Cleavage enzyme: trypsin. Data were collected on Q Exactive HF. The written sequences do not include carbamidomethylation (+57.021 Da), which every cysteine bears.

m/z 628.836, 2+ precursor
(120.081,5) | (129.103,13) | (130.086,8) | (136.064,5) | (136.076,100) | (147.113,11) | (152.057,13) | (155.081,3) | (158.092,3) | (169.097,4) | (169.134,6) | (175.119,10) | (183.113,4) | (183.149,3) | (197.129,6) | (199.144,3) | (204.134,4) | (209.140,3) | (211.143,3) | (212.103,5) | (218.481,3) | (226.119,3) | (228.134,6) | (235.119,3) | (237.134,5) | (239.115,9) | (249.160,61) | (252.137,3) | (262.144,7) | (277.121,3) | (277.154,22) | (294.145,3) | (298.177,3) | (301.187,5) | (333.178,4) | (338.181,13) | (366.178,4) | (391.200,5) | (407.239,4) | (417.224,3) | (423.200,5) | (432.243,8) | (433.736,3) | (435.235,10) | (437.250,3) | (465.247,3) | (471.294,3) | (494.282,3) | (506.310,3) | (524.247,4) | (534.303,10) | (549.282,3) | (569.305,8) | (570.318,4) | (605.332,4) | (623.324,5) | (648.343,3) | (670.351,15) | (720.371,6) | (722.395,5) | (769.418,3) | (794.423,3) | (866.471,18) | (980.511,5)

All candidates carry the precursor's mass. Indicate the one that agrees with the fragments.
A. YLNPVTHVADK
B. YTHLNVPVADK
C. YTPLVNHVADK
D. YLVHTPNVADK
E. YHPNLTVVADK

Answer: A

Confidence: 0.99
Matched peaks:
147.113 → y1
262.144 → y2
333.178 → y3
432.243 → y4
569.305 → y5
670.351 → y6
769.418 → y7
866.471 → y8
433.736 → y8²⁺
980.511 → y9
277.154 → b2
391.200 → b3
129.103 → y1-H2O
130.086 → y1-NH3
249.160 → a2
169.134 → int. PV-CO
197.129 → int. PV
209.140 → int. HV-CO
212.103 → int. NP
228.134 → int. LN
237.134 → int. HV
239.115 → int. TH
298.177 → int. PVT
338.181 → int. VTH
423.200 → int. HVAD
435.235 → int. PVTH
437.250 → int. VTHV
534.303 → int. PVTHV
136.076 → imm. Y